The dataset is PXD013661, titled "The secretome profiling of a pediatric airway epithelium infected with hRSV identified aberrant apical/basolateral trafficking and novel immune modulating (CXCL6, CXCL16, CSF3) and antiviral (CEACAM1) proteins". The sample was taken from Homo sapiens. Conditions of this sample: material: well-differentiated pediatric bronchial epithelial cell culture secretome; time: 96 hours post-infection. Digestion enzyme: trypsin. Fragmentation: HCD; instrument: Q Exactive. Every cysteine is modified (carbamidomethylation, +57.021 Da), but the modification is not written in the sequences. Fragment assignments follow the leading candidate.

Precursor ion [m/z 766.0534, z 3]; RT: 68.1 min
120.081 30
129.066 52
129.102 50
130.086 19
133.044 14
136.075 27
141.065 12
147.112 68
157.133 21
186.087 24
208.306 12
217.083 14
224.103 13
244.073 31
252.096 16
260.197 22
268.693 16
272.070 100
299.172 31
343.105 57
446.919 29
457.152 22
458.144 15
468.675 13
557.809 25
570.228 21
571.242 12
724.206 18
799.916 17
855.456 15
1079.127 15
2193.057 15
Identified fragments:
- 147.11: y1
- 260.20: y2
- 557.81: y10++
- 799.92: y15++
- 272.07: b2
- 343.11: b3
- 457.15: b4
- 570.23: b5
- 129.10: y1-H2O
- 130.09: y1-NH3
- 855.46: y16-NH3++
- 244.07: a2
- 186.09: int AN
- 299.17: int ANL
- 133.04: immonium C(cam)
Sequence: [Gln->pyro-Glu]-QCANLQNAIADAEQRGELALK (prob. 90%)
PTMs: cyclisation to pyroglutamate on the N-terminus
Monoisotopic mass: 2295.1277 Da
Intensity explained: 61%
Protein match: Keratin, type II cytoskeletal 5 (KRT5, P13647)
Order not shown by the fragments: Q1-C2, N7-D11, A12-A19